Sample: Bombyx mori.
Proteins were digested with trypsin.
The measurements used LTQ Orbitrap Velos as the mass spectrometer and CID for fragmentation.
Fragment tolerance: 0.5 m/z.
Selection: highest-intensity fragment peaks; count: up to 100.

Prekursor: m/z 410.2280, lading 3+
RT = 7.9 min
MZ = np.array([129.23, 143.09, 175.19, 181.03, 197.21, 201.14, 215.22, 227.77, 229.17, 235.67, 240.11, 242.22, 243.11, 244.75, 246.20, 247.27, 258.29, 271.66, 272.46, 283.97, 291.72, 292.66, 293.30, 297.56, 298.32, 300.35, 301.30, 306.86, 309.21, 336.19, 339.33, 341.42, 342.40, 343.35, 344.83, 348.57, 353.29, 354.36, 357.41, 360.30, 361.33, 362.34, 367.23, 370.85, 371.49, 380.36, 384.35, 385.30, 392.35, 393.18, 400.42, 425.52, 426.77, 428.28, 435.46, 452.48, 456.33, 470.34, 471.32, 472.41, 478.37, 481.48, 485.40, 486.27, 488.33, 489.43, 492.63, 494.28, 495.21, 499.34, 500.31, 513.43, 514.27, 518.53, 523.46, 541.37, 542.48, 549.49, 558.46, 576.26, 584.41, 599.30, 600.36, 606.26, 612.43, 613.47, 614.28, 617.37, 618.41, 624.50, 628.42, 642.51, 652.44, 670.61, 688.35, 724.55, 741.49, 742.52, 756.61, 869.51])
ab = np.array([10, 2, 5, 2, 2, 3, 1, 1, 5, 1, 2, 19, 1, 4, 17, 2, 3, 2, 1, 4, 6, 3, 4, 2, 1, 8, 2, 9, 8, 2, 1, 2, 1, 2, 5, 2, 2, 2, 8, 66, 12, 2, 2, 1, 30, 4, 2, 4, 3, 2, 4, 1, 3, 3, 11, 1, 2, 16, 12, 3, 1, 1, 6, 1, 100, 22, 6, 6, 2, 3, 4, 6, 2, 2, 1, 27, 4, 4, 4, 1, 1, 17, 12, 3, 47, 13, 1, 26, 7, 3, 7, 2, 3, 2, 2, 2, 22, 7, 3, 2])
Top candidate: IKVEAAEQNAR, 99%
Molecular formula: C51H89N17O18; Calculated mass: 1227.6571 Da; Bonds covered: 9 of 10; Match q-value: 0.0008
Explained peaks:
175.19: y1
246.20: y2
360.30: y3
488.33: y4
617.37: y5
309.21: y5 2+
344.83: y6 2+
380.36: y7 2+
494.28: y9 2+
558.46: y10 2+
242.22: b2
470.34: b4
541.37: b5
612.43: b6
306.86: b6 2+
741.49: b7
371.49: b7 2+
435.46: b8 2+
229.17: y2-NH3
599.30: y5-H2O
300.35: y5-H2O 2+
361.33: y3 iso1
489.43: y4 iso1
542.48: b5 iso1
613.47: b6 iso1
618.41: y5 iso1
742.52: b7 iso1